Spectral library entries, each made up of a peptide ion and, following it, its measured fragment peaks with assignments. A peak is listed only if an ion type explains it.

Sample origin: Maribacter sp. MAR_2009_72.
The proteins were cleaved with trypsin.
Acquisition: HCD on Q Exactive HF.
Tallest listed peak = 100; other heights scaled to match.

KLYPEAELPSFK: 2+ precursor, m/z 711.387
- mz 120.081 intensity 16 immonium F
- mz 129.102 intensity 100 y1-H2O
- mz 130.086 intensity 16 y1-NH3
- mz 136.076 intensity 21 immonium Y
- mz 147.113 intensity 29 y1
- mz 242.186 intensity 8 b2
- mz 276.171 intensity 10 y2-H2O
- mz 377.254 intensity 7 a3
- mz 387.240 intensity 14 b3-H2O
- mz 405.251 intensity 17 b3
- mz 460.253 intensity 8 y4-H2O
- mz 478.265 intensity 36 y4
- mz 509.267 intensity 16 y9++
- mz 590.800 intensity 7 y10++
- mz 791.429 intensity 10 y7
- mz 1017.524 intensity 50 y9
- mz 1180.582 intensity 16 y10
- mz 1293.659 intensity 7 y11
Assignment confidence: 99%

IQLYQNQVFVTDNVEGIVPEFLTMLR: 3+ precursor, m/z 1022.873
- mz 214.118 intensity 2 NV internal
- mz 227.103 intensity 4 PE internal
- mz 242.150 intensity 16 b2
- mz 300.156 intensity 4 EGI internal
- mz 331.125 intensity 7 TDN internal
- mz 355.234 intensity 9 b3
- mz 374.171 intensity 3 PEF internal
- mz 405.216 intensity 3 QLY internal
- mz 430.193 intensity 6 VTDN internal
- mz 503.773 intensity 8 y8++
- mz 518.303 intensity 3 b4
- mz 520.295 intensity 4 y4
- mz 588.303 intensity 2 PEFLT internal
- mz 646.360 intensity 3 b5
- mz 780.446 intensity 9 y6
- mz 871.435 intensity 4 b7-NH3
- mz 888.458 intensity 6 b7
- mz 909.485 intensity 4 y7
- mz 970.501 intensity 8 b8-NH3
- mz 987.526 intensity 13 b8
- mz 1006.539 intensity 100 y8
- mz 1105.608 intensity 42 y9
- mz 1117.564 intensity 5 b9-NH3
- mz 1134.592 intensity 8 b9
- mz 1216.635 intensity 4 b10-NH3
- mz 1218.694 intensity 8 y10
- mz 1233.662 intensity 8 b10
- mz 1275.715 intensity 29 y11
- mz 1386.753 intensity 3 y12-H2O
- mz 1404.757 intensity 36 y12
- mz 1503.838 intensity 3 y13
Assignment confidence: 99%

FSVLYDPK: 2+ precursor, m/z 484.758
- mz 70.065 intensity 10 immonium P
- mz 72.081 intensity 38 immonium V
- mz 84.081 intensity 11 immonium K-NH3
- mz 86.097 intensity 27 immonium L/I
- mz 101.108 intensity 3 immonium K
- mz 120.081 intensity 90 immonium F
- mz 129.102 intensity 16 y1-H2O
- mz 130.086 intensity 5 y1-NH3
- mz 136.076 intensity 5 immonium Y
- mz 147.112 intensity 9 y1
- mz 159.112 intensity 3 SV-CO internal
- mz 185.165 intensity 8 VL-CO internal
- mz 187.108 intensity 2 SV internal
- mz 207.113 intensity 28 a2
- mz 213.159 intensity 5 VL internal
- mz 217.097 intensity 11 b2-H2O
- mz 226.154 intensity 16 y2-H2O
- mz 235.107 intensity 19 b2
- mz 244.165 intensity 100 y2
- mz 300.191 intensity 4 SVL internal
- mz 316.165 intensity 18 b3-H2O
- mz 334.176 intensity 4 b3
- mz 341.182 intensity 2 y3-H2O
- mz 359.192 intensity 5 y3
- mz 392.181 intensity 6 LYD internal
- mz 491.249 intensity 2 VLYD internal
- mz 522.256 intensity 9 y4
- mz 635.342 intensity 15 y5
- mz 734.410 intensity 13 y6
- mz 821.435 intensity 7 y7
Assignment confidence: 99%

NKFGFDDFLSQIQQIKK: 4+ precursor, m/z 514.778
- mz 147.113 intensity 39 y1
- mz 173.128 intensity 15 LS-CO internal
- mz 177.102 intensity 16 FG-CO internal
- mz 201.123 intensity 21 LS internal
- mz 205.098 intensity 19 FG internal
- mz 214.154 intensity 10 QI-CO internal
- mz 216.098 intensity 63 SQ internal
- mz 226.119 intensity 27 b2-NH3
- mz 231.061 intensity 15 DD internal
- mz 233.166 intensity 34 FL-CO internal
- mz 235.108 intensity 38 FD-CO internal
- mz 242.150 intensity 16 QI internal
- mz 242.186 intensity 11 IK internal
- mz 243.145 intensity 15 b2
- mz 257.125 intensity 11 QQ internal
- mz 257.196 intensity 10 y2-H2O
- mz 261.158 intensity 11 FL internal
- mz 263.103 intensity 27 FD internal
- mz 275.208 intensity 34 y2
- mz 311.170 intensity 12 LSQ-H2O internal
- mz 320.124 intensity 9 GFD internal
- mz 329.184 intensity 22 LSQ internal
- mz 370.207 intensity 17 QIQ internal
- mz 373.188 intensity 11 b3-NH3
- mz 378.130 intensity 17 FDD internal
- mz 379.249 intensity 12 y6++
- mz 388.291 intensity 18 y3
- mz 390.217 intensity 20 b3
- mz 434.766 intensity 25 y7-NH3++
- mz 443.277 intensity 14 y7++
- mz 447.234 intensity 16 b4
- mz 467.193 intensity 15 FGFD internal
- mz 486.796 intensity 100 y8++
- mz 543.336 intensity 57 y9++
- mz 594.301 intensity 13 b5
- mz 616.873 intensity 16 y10++
- mz 627.384 intensity 13 y5-NH3
- mz 644.409 intensity 48 y5
- mz 757.493 intensity 82 y6
- mz 807.336 intensity 11 b7-NH3
- mz 824.358 intensity 44 b7
- mz 868.527 intensity 16 y7-NH3
- mz 885.557 intensity 19 y7
- mz 971.431 intensity 14 b8
- mz 972.592 intensity 51 y8
Assignment confidence: 99%

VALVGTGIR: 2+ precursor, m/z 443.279
- mz 72.081 intensity 49 immonium V
- mz 86.097 intensity 100 immonium L/I
- mz 143.118 intensity 27 a2
- mz 157.134 intensity 5 AL-CO internal
- mz 171.112 intensity 47 b2
- mz 175.119 intensity 8 y1
- mz 185.129 intensity 5 AL internal
- mz 185.164 intensity 19 LV-CO internal
- mz 213.160 intensity 6 LV internal
- mz 284.196 intensity 16 b3
- mz 345.224 intensity 4 y3
- mz 446.268 intensity 5 y4
- mz 503.292 intensity 55 y5
- mz 602.360 intensity 31 y6
- mz 715.442 intensity 12 y7
Assignment confidence: 99%

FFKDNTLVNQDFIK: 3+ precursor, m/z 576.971
- mz 120.081 intensity 73 immonium F
- mz 129.102 intensity 100 y1-H2O
- mz 130.086 intensity 20 y1-NH3
- mz 147.113 intensity 38 y1
- mz 260.198 intensity 9 y2
- mz 267.149 intensity 16 a2
- mz 358.137 intensity 10 NQD internal
- mz 407.267 intensity 13 y3
- mz 459.223 intensity 9 KDNT internal
- mz 505.206 intensity 10 NQDF internal
- mz 522.294 intensity 21 y4
- mz 747.366 intensity 8 y6-NH3
- mz 753.358 intensity 39 b6
- mz 764.394 intensity 54 y6
- mz 863.463 intensity 48 y7
- mz 866.448 intensity 11 b7
Assignment confidence: 99%